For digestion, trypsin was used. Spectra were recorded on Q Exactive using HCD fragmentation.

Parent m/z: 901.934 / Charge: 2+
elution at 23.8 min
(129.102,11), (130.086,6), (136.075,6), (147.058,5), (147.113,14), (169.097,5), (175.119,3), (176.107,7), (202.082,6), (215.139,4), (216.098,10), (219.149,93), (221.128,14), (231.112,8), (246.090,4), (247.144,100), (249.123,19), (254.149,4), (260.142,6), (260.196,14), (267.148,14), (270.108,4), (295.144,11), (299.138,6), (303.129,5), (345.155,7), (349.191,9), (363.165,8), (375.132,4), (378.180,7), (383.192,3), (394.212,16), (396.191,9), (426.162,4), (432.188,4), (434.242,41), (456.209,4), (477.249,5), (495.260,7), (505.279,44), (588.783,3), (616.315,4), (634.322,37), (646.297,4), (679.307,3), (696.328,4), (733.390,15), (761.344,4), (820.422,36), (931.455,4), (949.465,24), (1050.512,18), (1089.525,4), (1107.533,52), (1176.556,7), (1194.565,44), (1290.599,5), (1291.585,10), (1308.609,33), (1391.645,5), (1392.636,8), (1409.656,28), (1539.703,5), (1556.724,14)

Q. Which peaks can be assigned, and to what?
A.
- y1 +K, 147.113
- y2 +I, 260.196
- y3 +C(+71.04), 434.242
- y4 +A, 505.279
- y5 +E, 634.322
- y6 +V, 733.390
- y7 +S, 820.422
- y8 +E, 949.465
- y9 +T, 1050.512
- y10 +G, 1107.533
- y11 +S, 1194.565
- y12 +N, 1308.609
- y13 +T, 1409.656
- y14 +F, 1556.724
- b2 +VF, 247.144
- b3 +F, 394.212
- b4 +T, 495.260
- b6 +NS, 696.328
- y1-H2O, 129.102
- y1-NH3, 130.086
- y5-H2O, 616.315
- y8-H2O, 931.455
- y10-H2O, 1089.525
- y11-H2O, 1176.556
- y11-H2O^2, 588.783
- y12-H2O, 1290.599
- y12-NH3, 1291.585
- y12-NH3^2, 646.297
- y13-H2O, 1391.645
- y13-NH3, 1392.636
- y14-NH3, 1539.703
- b4-H2O, 477.249
- b6-NH3, 679.307
- a2, 219.149
- int(NS), 202.082
- int(TN), 216.098
- int(FT-CO), 221.128
- int(FT-H2O), 231.112
- int(AC(+71.04)), 246.090
- int(FT), 249.123
- int(FF-CO), 267.148
- int(FF), 295.144
- int(TNS), 303.129
- int(FTN-H2O), 345.155
- int(FTN), 363.165
- int(EAC(+71.04)), 375.132
- int(FFT-H2O), 378.180
- int(FFT), 396.191

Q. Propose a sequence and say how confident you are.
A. VFFTNSGTESVEAC(+71.04)IK
Chance of being right: 90%

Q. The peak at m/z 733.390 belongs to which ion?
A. The ion at m/z 733.390 is y6, corresponding to the last 6 residues (VEACIK), charge 1+.